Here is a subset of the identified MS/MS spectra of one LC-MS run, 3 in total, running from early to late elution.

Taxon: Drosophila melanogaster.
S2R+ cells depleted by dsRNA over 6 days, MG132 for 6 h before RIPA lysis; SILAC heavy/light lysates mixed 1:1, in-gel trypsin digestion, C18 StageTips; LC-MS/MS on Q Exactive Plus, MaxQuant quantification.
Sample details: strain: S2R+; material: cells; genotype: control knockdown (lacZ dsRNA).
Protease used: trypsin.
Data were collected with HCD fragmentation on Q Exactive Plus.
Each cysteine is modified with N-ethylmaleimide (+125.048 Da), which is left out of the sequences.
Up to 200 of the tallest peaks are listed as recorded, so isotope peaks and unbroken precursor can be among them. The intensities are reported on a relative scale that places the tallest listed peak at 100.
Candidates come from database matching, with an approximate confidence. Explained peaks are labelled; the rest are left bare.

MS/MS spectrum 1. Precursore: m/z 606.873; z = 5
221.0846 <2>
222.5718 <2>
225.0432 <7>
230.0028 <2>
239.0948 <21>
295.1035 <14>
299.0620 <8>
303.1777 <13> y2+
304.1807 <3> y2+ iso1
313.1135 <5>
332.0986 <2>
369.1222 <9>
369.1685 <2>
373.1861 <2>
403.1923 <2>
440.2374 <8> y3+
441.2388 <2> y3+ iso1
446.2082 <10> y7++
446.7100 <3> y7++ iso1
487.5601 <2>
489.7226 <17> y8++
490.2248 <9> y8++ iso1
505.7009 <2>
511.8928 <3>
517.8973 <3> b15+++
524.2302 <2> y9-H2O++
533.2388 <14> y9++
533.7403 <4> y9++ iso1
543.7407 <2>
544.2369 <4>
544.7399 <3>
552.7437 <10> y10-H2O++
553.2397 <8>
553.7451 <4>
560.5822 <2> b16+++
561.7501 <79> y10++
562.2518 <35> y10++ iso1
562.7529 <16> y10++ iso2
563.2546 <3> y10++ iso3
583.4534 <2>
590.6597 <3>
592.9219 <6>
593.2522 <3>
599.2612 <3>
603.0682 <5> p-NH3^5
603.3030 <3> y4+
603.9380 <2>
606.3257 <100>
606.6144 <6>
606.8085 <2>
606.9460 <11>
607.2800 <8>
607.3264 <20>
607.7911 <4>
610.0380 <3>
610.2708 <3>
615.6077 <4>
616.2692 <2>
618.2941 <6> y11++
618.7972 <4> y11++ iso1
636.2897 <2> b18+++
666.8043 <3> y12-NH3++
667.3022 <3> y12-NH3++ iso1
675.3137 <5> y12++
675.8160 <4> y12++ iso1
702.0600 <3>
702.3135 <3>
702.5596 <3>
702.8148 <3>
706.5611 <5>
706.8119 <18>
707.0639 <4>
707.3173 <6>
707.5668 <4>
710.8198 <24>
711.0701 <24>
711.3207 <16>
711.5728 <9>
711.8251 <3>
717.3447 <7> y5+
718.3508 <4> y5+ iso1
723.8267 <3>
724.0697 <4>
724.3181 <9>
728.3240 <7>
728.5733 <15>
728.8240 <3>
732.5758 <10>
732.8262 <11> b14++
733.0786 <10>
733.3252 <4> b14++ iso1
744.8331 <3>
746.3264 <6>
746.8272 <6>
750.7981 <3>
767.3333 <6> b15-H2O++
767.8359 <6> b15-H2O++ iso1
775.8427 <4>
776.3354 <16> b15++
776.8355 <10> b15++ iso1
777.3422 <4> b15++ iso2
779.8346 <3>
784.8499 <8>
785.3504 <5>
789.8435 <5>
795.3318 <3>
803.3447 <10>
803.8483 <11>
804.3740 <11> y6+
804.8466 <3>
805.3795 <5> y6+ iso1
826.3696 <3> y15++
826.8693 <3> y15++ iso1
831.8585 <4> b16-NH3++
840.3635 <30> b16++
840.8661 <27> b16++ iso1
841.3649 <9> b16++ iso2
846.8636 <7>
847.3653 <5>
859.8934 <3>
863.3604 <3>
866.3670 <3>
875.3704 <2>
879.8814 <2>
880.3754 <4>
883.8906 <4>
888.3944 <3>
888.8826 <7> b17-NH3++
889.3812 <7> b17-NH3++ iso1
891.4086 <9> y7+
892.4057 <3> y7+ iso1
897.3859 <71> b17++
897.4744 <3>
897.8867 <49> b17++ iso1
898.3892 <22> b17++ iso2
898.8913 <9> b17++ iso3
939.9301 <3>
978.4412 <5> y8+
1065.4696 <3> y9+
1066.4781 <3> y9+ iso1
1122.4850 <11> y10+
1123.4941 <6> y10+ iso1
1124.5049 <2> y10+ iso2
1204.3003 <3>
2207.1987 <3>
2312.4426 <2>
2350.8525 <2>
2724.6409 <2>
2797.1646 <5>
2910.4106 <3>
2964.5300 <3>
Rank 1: TSSSNDRSDRPSSSSQNIGSSSSNYHQR with an M+2 precursor, near certain
Backbone bonds with an ion: 14 of 27
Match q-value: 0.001
Order not fixed by the main ion series: T1-S13, Q27-R28

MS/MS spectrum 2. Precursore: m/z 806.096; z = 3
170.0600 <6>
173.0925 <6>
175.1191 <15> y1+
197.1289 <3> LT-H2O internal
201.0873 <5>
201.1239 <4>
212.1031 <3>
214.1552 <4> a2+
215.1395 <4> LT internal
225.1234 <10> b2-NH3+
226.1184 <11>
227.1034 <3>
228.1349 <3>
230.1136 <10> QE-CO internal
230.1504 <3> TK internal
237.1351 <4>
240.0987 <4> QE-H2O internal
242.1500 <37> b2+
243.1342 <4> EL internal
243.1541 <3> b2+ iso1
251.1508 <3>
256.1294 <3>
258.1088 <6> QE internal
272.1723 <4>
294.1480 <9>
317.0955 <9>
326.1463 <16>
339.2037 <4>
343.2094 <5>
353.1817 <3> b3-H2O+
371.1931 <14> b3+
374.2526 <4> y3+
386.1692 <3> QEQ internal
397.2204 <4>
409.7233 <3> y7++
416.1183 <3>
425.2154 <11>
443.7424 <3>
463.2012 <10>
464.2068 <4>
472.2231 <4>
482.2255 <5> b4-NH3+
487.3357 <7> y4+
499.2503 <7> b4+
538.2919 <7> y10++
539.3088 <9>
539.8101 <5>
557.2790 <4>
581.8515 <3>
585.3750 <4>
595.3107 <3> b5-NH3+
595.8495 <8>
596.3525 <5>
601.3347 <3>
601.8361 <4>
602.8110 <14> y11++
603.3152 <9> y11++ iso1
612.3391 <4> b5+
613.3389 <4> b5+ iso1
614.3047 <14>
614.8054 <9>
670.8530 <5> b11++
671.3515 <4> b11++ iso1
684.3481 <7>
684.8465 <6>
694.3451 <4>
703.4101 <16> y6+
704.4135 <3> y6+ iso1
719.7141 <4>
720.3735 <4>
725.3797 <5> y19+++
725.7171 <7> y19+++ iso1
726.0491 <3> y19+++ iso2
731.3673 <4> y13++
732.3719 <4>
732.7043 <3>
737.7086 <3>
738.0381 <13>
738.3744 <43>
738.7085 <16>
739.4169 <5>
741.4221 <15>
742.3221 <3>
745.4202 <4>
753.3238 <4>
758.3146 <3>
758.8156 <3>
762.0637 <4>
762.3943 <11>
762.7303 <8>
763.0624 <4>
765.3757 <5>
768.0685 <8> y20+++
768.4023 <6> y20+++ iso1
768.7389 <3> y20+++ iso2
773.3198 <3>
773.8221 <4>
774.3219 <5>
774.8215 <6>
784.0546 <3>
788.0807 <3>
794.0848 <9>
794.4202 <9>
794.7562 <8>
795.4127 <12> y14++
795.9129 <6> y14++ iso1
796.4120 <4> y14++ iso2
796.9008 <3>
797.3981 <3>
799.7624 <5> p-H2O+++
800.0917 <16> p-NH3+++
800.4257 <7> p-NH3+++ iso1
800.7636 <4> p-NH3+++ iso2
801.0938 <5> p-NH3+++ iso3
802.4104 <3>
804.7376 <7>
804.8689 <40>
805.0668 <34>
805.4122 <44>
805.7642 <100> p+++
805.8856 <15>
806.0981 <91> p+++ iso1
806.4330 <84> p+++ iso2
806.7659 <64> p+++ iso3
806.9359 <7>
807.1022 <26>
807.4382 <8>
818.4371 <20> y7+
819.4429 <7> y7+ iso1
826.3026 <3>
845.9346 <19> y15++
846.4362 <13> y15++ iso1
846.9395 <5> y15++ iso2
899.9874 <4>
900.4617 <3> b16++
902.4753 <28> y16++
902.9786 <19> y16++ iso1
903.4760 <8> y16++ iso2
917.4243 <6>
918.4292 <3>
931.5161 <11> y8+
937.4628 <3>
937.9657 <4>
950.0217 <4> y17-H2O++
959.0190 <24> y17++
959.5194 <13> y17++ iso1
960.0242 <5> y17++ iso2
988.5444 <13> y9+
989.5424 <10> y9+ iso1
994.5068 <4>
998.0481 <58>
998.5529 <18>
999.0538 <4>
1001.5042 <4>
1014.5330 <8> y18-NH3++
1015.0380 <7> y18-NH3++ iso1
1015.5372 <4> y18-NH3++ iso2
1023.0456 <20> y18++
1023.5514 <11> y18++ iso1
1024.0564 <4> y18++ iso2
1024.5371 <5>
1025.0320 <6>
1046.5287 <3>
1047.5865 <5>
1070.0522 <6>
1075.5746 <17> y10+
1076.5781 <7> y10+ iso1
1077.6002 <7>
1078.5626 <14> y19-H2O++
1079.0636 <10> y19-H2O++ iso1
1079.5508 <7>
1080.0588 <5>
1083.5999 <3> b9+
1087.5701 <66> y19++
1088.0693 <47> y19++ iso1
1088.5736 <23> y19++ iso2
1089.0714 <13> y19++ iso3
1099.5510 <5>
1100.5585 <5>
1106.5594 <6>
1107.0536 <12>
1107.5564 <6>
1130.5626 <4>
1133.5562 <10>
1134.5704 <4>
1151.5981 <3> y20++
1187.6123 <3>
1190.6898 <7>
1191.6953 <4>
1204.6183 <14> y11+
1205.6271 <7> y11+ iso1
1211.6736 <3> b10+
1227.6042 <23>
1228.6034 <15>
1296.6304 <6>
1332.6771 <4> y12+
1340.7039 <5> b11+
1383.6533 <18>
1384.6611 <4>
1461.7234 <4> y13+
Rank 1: LQEQLLTKEQESGLDSELAKR with an M+1 precursor, near certain
Backbone bonds with an ion: 19 of 20
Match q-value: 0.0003
Order not fixed by the main ion series: A19-K20

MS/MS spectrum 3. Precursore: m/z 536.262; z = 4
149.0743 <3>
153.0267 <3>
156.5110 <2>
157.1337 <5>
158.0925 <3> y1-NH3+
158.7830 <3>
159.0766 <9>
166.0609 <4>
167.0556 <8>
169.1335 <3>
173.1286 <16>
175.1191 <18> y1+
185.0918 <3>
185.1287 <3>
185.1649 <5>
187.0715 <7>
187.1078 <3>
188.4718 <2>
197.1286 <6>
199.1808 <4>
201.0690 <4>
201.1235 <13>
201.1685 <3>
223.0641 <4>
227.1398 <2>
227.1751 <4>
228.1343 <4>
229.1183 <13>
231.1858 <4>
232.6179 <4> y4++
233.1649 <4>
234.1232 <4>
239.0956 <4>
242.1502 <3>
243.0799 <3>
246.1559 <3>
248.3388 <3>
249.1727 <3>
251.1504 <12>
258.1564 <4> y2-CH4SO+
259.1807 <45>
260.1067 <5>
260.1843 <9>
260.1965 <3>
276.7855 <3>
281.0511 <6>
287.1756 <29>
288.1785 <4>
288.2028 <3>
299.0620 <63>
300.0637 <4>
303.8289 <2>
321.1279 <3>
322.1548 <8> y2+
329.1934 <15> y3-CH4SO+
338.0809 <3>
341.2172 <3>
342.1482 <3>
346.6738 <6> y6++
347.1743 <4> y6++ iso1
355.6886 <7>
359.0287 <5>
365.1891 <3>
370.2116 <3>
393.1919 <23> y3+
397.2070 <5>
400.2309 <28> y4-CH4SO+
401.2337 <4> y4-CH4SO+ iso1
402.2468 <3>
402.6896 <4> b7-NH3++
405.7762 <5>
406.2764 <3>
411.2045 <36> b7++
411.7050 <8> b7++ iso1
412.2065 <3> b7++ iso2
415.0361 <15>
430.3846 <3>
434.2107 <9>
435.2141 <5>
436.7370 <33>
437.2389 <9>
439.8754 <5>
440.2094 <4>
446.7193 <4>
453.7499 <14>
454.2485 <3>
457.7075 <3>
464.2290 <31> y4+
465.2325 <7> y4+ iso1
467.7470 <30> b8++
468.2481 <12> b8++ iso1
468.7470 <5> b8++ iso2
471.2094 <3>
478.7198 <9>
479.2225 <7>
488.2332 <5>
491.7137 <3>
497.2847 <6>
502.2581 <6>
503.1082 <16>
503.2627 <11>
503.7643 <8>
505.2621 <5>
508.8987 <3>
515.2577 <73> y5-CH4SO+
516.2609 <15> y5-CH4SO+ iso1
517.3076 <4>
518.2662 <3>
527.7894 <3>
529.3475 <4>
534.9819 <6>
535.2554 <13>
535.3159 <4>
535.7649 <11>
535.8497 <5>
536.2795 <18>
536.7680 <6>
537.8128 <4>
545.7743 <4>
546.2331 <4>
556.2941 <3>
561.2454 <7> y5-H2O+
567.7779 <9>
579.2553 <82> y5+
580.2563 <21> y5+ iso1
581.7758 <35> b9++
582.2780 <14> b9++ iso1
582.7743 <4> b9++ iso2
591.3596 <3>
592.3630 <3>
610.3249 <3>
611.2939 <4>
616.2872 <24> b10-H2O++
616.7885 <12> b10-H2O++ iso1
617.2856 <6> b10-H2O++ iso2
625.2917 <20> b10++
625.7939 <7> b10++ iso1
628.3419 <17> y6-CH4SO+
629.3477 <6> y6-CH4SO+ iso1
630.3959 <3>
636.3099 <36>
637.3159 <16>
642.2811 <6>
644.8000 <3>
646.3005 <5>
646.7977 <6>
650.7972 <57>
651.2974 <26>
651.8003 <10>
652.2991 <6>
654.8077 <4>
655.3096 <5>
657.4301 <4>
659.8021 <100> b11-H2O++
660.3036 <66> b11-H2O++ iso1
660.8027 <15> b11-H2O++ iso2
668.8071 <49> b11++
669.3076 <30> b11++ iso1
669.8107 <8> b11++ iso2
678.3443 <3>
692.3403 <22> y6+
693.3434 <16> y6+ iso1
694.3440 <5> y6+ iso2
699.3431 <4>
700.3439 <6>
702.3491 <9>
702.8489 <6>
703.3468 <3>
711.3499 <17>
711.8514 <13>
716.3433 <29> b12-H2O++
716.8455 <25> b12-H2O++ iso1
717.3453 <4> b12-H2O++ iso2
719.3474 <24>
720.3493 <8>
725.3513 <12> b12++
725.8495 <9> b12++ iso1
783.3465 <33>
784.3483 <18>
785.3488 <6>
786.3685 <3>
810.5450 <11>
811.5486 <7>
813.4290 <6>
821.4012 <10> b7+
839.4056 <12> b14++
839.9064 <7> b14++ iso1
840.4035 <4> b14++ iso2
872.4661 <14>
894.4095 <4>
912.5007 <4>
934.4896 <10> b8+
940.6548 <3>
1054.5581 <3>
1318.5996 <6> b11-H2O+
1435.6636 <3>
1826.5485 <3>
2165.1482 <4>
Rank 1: GLDRNHQICSSIIDAAM(+15.99)R with an M+1 precursor, near certain
Backbone bonds with an ion: 11 of 17
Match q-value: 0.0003
Order not fixed by the main ion series: G1-Q7